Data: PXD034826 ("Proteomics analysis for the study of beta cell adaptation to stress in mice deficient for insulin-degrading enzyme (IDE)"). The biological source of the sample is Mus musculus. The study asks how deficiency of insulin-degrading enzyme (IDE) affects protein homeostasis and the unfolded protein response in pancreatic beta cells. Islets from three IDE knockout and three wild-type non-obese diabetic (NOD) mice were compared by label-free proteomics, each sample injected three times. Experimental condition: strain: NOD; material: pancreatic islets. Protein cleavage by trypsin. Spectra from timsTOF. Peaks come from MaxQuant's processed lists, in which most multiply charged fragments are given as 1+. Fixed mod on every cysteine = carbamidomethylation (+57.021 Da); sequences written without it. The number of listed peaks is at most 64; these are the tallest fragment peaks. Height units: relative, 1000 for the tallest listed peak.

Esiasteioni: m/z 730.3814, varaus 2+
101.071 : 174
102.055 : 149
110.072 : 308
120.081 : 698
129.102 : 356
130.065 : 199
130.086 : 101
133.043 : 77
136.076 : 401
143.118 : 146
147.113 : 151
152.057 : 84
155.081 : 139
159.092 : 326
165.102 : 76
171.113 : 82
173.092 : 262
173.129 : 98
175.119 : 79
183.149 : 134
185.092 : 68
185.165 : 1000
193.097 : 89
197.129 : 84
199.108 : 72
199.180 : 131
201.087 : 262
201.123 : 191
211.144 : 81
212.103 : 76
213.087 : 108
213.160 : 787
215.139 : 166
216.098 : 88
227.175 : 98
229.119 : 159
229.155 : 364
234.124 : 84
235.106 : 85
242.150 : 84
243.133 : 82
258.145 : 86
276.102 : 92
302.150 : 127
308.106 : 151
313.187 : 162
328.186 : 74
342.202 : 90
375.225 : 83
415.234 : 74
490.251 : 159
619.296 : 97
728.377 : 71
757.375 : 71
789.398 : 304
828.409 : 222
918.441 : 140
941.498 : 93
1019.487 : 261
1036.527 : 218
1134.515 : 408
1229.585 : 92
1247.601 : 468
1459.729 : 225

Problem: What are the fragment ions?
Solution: 147.113 -> y1, 375.225 -> y3, 490.251 -> y4, 619.296 -> y5, 789.398 -> y7, 918.441 -> y8, 1019.487 -> y9, 1134.515 -> y10, 1247.601 -> y11, 213.160 -> b2, 728.377 -> b7, 129.102 -> y1-H2O, 130.086 -> y1-NH3, 258.145 -> y2-H2O, 1229.585 -> y11-H2O, 185.165 -> a2, 342.202 -> internal LLD, 102.055 -> immonium E

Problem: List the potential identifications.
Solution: VLLDTEGLEDVEK [99%]

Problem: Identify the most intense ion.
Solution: The peak at m/z 185.165 comes from a2, that is, the first 2 residues (VL), charge 1+, minus CO.

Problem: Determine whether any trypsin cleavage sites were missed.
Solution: No site was missed.